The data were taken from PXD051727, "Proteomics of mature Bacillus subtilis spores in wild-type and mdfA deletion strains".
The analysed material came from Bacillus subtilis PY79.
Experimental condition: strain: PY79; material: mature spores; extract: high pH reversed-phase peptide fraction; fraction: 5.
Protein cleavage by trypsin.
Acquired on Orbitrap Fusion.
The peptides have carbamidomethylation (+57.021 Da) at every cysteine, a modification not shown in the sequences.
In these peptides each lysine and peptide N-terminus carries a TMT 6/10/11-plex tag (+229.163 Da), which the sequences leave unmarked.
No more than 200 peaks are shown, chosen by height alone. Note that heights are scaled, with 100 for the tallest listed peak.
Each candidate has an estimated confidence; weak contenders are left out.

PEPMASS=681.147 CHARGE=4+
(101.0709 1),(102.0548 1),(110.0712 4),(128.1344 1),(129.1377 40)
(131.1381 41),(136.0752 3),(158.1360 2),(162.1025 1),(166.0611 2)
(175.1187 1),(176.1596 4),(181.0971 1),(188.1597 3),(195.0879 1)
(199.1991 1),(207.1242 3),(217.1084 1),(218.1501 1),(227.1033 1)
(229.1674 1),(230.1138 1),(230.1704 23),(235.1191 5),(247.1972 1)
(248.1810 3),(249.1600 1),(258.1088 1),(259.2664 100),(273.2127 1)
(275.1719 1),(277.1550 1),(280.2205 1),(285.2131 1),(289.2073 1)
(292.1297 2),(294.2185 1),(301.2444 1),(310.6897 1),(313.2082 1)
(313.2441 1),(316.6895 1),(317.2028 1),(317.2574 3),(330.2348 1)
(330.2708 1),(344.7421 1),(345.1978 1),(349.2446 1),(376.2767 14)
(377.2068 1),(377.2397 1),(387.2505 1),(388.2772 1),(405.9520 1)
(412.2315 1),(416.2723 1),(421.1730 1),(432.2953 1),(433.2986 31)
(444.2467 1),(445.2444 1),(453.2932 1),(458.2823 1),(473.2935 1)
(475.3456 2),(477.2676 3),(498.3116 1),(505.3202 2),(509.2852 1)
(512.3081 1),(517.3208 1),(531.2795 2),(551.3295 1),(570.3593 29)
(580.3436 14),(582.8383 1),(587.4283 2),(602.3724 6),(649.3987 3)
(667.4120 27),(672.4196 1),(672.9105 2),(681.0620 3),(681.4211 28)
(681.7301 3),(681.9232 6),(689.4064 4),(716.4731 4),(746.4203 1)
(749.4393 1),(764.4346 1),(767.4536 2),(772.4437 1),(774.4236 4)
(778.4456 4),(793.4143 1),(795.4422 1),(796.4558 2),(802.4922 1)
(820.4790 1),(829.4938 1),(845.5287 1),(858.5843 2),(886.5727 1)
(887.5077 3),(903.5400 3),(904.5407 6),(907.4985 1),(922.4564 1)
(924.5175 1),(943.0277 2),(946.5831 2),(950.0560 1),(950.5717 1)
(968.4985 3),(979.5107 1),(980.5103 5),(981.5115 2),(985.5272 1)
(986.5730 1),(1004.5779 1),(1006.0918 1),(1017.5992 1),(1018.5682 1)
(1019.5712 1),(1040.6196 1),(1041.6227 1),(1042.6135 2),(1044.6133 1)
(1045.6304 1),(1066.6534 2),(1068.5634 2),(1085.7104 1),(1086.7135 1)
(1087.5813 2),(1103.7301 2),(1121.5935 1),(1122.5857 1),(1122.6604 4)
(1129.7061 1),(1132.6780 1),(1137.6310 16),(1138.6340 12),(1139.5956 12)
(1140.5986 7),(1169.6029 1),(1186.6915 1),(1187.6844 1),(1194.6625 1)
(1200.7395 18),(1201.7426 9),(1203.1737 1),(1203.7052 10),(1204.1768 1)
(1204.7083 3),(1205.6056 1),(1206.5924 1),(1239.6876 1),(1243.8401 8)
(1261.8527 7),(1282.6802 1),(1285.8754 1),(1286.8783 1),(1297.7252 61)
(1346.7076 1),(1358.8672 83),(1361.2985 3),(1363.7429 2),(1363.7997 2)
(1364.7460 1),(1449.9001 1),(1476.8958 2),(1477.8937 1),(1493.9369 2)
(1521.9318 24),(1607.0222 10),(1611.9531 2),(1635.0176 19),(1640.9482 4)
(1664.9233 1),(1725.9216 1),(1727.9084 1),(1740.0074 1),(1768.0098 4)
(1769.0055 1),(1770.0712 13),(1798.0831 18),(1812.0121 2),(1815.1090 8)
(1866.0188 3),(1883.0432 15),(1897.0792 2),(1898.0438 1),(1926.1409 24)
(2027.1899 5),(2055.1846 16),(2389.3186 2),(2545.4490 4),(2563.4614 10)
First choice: KEGLKDYLYQEPHGK
Match confidence: almost certain
Not ruled out: none
PTMs: only the fixed ones; Chemical formula: C114[13C]16H205N25[15N]4O33; Theoretical neutral mass: 2720.5673 Da; Share of listed intensity explained: 46%; Protein match: Spore coat protein G (cotG, P39801); Protein positions: 18-32; Species: Bacillus subtilis
Peak annotations:
m/z 101.0709: imm. Q
m/z 102.0548: imm. E
m/z 110.0712: imm. H
m/z 128.1344: reporter
m/z 129.1377: reporter
m/z 131.1381: reporter
m/z 136.0752: imm. Y
m/z 195.0879: HG internal
m/z 207.1242: PH-CO internal
m/z 227.1033: EP internal
m/z 230.1138: QE-CO internal
m/z 230.1704: intact tag
m/z 235.1191: PH internal
m/z 249.1600: YL-CO internal
m/z 258.1088: QE internal
m/z 277.1550: YL internal
m/z 292.1297: YQ internal
m/z 294.2185: b1^2
m/z 376.2767: y1
m/z 387.2505: b3^2
m/z 416.2723: y2-NH3
m/z 421.1730: YQE internal
m/z 433.2986: y2
m/z 473.2935: KD internal
m/z 570.3593: y3
m/z 587.4283: b1
m/z 649.3987: y4-H2O
m/z 667.4120: y4
m/z 716.4731: b2
m/z 749.4393: LKDY internal
m/z 778.4456: y5-H2O
m/z 796.4558: y5
m/z 858.5843: a4
m/z 886.5727: b4
m/z 924.5175: y6
m/z 1087.5813: y7
m/z 1243.8401: b5
m/z 1346.7076: y9-NH3
m/z 1358.8672: b6
m/z 1361.2985: precursor^2
m/z 1493.9369: a7
m/z 1521.9318: b7
m/z 1607.0222: a8
m/z 1635.0176: b8
m/z 1798.0831: b9
m/z 1926.1409: b10
m/z 2027.1899: a11
m/z 2055.1846: b11